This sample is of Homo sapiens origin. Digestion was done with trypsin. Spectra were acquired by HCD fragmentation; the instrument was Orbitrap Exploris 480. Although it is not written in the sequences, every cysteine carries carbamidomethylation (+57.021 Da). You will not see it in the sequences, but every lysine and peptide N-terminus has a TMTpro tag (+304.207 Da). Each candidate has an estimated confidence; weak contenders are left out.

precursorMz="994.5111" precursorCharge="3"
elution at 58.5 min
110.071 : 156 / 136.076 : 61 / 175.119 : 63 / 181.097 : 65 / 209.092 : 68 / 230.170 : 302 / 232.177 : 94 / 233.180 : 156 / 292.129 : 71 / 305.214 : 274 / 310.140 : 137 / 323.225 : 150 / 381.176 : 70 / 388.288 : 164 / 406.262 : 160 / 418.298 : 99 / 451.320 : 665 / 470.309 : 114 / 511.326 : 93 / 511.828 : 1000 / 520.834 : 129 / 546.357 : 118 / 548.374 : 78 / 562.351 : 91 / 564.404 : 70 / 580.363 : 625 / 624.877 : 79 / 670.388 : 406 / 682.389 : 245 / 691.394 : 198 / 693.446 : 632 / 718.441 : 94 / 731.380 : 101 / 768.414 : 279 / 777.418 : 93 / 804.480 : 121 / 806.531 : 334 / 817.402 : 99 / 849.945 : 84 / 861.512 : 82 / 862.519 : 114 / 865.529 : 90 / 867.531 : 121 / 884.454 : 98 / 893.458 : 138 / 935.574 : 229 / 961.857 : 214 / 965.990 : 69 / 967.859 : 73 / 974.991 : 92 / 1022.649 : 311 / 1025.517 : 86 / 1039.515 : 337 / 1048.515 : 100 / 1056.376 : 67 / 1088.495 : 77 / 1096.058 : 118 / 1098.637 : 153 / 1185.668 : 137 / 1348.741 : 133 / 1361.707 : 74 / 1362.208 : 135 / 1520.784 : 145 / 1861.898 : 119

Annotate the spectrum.
imm(Y) = 136.076, cleaved tag = 305.214, b1 = 406.262, y1 = 451.320, b3++ = 470.309, b4-H3PO4++ = 511.828, y2-H2O = 562.351, y2 = 580.363, b6-H3PO4++ = 624.877, b7-H3PO4++ = 682.389, y3 = 693.446, b7++ = 731.380, b9-H3PO4++ = 768.414, y4 = 806.531, b9++ = 817.402, b10-H3PO4++ = 849.945, b11-H3PO4++ = 893.458, y5 = 935.574, precursor-H3PO4+++ = 961.857, b12-H3PO4++ = 974.991, b4-H3PO4 = 1022.649, b13-H3PO4++ = 1039.515, b13++ = 1088.495, b14-H3PO4++ = 1096.058, y6 = 1098.637, y7 = 1185.668, y8 = 1348.741, y10 = 1520.784, y13 = 1861.898

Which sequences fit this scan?
* TTKT(ph)PEDGDYSYEIIEK (high, 98%)

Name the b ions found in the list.
b1, b3, b7, b9 and b13.

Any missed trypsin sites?
Yes, 1; the enzyme did not cut after K3.

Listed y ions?
y1, y2, y3, y4, y5, y6, y7, y8, y10 and y13.

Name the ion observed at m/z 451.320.
m/z: 451.320 | Ion: y1 | Description: the last residue (K), charge 1+